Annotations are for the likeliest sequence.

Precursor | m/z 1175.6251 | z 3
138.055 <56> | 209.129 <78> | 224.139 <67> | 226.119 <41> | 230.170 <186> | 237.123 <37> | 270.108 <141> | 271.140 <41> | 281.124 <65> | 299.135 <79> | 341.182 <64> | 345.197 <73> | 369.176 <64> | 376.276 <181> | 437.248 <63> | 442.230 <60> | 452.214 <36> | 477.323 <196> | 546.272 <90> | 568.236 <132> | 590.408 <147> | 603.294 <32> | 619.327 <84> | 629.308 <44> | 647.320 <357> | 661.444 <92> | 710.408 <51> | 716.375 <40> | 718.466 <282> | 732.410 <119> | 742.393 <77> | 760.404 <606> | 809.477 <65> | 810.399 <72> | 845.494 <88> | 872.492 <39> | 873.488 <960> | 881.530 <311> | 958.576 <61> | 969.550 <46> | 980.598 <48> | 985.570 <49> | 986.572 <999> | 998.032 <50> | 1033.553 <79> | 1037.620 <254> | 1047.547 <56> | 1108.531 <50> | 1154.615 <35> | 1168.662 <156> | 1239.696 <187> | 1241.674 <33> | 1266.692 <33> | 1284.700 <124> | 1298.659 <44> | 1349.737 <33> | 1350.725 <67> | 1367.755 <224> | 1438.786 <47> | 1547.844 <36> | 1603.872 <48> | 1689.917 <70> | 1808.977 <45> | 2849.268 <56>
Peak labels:
ion	m/z
intact tag	230.170
internal-PGD	270.108
internal-AQA	271.140
internal-PSN-H2O	281.124
internal-PSN	299.135
b_1+	345.197
internal-PGDV	369.176
y_1+	376.276
y_2+	477.323
b_3+	546.272
internal-PSNPGD	568.236
y_3+	590.408
a_4+	619.327
b_4-H2O+	629.308
b_4+	647.320
y_4+	661.444
y_5+	718.466
a_5+	732.410
b_5-H2O+	742.393
b_5+	760.404
a_6+	845.494
b_6+	873.488
y_6+	881.530
a_7+	958.576
b_7-NH3+	969.550
y_7+	980.598
b_7+	986.572
y_8+	1037.620
y_9+	1168.662
y_10+	1239.696
b_10-H2O+	1266.692
b_10+	1284.700
y_11-H2O+	1349.737
y_11-NH3+	1350.725
y_11+	1367.755
b_12+	1438.786
y_16-CH4SO+	1808.977
Possible peptides:
#1 [+229.1629]-DSNTILLPSNPGDVTSM[+15.9949]VAQAMGVYGALTK[+229.1629] (prob. 0.90)
Modifications: a TMT 6/10/11-plex tag on the N-terminus, oxidation on M17 and a TMT 6/10/11-plex tag on K30; Calculated monoisotopic mass: 3523.8308 Da; Cleavages seen: 19 of 29; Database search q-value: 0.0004; Measured neutral mass: 3523.853 Da; Residues whose order the peaks leave open: S2-N3, P8-N10, P11-G12, D13-A19

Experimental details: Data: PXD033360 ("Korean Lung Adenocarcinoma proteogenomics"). The sample derives from Homo sapiens. Sample conditions: material: lung tissue; clinical group: never-smoker lung adenocarcinoma without EGFR or ALK alteration; extract: tryptic peptides, high-pH reversed-phase fraction, global proteome; fraction: 18. Digested with trypsin. Which instrument and fragmentation? Q Exactive and HCD.